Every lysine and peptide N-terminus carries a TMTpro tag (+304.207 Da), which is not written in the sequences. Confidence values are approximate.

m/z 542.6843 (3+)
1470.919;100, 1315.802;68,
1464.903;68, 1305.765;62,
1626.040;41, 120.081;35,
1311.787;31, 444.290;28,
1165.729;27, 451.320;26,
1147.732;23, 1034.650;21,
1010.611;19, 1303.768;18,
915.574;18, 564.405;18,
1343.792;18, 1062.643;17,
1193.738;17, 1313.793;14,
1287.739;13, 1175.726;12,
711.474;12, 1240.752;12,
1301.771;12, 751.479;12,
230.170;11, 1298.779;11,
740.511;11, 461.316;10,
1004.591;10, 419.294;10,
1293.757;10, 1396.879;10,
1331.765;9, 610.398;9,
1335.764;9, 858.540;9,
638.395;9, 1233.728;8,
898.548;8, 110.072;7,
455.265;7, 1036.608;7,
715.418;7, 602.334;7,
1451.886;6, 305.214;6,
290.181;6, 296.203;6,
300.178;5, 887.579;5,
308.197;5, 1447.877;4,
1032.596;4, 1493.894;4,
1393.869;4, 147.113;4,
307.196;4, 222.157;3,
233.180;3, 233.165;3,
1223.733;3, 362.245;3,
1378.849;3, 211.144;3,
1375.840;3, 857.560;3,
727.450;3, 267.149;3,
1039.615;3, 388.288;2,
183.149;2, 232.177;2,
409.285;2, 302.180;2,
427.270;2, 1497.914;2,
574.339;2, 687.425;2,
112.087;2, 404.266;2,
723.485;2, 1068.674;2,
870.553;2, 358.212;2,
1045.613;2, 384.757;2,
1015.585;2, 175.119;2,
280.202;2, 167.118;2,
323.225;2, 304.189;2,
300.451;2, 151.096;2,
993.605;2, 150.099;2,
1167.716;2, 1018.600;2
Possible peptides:
1) RPPLFFLK (firm)
Precursor error: -0.2 ppm; Intensity explained: 32%; Cleavages seen: 6 of 7; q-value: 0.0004; Residues the ladder does not order: P3-L4
Assignments:
- 451.32: y1
- 564.41: y2
- 711.47: y3
- 858.54: y4
- 1068.67: y6
- 1165.73: y7
- 461.32: b1
- 384.76: b4++
- 915.57: b5
- 1062.64: b6
- 1175.73: b7
- 638.40: b3-NH3
- 751.48: b4-NH3
- 898.55: b5-NH3
- 1045.61: b6-NH3
- 887.58: a5
- 1034.65: a6
- 1147.73: a7
- 1626.04: precursor
- 308.20: PPL internal
- 358.21: PLF internal
- 455.27: PPLF internal
- 602.33: PPLFF internal
- 715.42: PPLFFL internal
- 112.09: imm(R-NH3)
- 120.08: imm(F)
- 305.21: cleaved tag

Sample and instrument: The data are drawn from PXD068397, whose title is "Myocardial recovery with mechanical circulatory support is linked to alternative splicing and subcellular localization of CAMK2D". Derived from Homo sapiens. Proteins were proteolysed with trypsin. Instrument of acquisition: Q Exactive HF-X. Note that fragments of known charge are reported as if singly charged.